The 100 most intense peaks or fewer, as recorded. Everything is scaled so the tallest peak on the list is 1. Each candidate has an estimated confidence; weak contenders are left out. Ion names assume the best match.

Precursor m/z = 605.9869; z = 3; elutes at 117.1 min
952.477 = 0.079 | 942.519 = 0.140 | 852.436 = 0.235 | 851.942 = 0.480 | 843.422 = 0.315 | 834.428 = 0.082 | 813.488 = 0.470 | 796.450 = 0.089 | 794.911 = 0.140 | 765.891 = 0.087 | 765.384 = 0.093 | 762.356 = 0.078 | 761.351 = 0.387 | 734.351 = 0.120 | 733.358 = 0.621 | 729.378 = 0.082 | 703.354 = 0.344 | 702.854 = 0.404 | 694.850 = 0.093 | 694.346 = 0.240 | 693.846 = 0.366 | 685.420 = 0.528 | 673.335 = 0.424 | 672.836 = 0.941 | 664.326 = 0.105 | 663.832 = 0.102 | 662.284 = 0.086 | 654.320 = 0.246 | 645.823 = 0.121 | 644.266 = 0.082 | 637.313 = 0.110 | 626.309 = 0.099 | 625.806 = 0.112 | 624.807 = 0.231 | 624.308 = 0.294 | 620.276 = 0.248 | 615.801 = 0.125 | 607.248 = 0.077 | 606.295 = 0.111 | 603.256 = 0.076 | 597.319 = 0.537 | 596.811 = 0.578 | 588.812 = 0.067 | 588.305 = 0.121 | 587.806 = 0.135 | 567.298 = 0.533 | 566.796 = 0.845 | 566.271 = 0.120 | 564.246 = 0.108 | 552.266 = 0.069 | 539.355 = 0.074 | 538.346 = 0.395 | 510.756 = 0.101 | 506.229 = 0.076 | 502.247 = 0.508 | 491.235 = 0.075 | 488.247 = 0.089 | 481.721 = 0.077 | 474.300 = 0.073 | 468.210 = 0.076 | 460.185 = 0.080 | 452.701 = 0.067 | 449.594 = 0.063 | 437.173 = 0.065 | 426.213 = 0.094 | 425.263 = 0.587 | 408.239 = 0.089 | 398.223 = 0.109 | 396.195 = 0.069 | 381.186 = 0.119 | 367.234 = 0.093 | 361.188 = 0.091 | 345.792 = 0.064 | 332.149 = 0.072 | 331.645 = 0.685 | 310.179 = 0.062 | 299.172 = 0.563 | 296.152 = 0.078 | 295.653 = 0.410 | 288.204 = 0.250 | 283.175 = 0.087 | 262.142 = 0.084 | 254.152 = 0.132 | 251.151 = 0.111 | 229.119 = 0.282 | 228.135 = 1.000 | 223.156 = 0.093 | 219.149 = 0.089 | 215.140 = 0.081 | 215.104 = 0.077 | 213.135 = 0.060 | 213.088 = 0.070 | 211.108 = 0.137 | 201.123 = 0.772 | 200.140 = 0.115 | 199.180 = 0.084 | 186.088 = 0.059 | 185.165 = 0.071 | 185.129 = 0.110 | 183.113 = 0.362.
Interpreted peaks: 200.140 a2, 211.108 b2-NH3, 213.135 y3^2+, 228.135 b2, 288.204 y2, 299.172 b3, 398.223 internal-FIH, 408.239 y3-NH3, 425.263 y3, 538.346 y4, 644.266 b6-H2O, 654.320 y10^2+, 662.284 b6, 685.420 y5, 693.846 y11-H2O^2+, 694.346 y11-H2O^2+ isotope, 694.850 y11-H2O^2+ 2nd isotope, 702.854 y11^2+, 703.354 y11^2+ isotope, 733.358 a7, 761.351 b7, 762.356 b7 isotope, 794.911 y13^2+, 796.450 y6-NH3, 843.422 y14-NH3^2+, 851.942 y14^2+, 852.436 y14^2+ isotope, 942.519 y7
Possible identities: {"LNALPDVLEQFIHLR, carrying a calcium ion in place of two protons (+37.947 Da) at an undetermined site": 0.90}

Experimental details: Conditions of this sample: organism: Escherichia coli prey with Bdellovibrio bacteriovorus predator; strain: B. bacteriovorus HD100 Δbd0875 on E. coli S17-1; material: empty bdelloplasts enriched by Percoll gradient; genotype: predator deletion of bd0875 (MIDAS adhesin). Digest: trypsin. The mass spectrometer used was Q Exactive, with HCD as the fragmentation method.